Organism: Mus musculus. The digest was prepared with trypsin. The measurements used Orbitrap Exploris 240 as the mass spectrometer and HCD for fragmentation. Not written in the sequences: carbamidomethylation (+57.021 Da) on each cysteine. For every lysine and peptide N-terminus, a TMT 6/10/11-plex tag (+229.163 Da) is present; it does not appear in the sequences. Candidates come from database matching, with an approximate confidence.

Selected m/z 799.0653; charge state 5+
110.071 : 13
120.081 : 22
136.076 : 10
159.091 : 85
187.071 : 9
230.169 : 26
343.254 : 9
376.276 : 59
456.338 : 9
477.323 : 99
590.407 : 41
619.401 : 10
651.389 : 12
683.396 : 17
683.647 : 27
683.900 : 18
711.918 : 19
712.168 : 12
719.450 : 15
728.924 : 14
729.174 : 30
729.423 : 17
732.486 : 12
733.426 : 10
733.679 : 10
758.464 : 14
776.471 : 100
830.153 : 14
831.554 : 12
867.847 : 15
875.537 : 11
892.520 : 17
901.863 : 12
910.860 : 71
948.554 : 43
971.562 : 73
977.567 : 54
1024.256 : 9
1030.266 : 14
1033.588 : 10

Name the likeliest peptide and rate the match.
IIYIVHDEVKDKAFELELSWVGELTK
Match confidence: very high

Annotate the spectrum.
376.276: y1
477.323: y2
590.407: y3
719.450: y4
776.471: y5
875.537: y6
343.254: b1
456.338: b2
619.401: b3
732.486: b4
831.554: b5
892.520: b11++
830.153: b15+++
867.847: b16+++
910.860: b17+++
948.554: b18+++
977.567: b19+++
758.464: y5-H2O
187.071: internal GE
110.071: imm H
120.081: imm F
136.076: imm Y
159.091: imm W
230.169: tag ion

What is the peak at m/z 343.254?
At m/z 343.254: b1, corresponding to the first residue (I), charge 1+.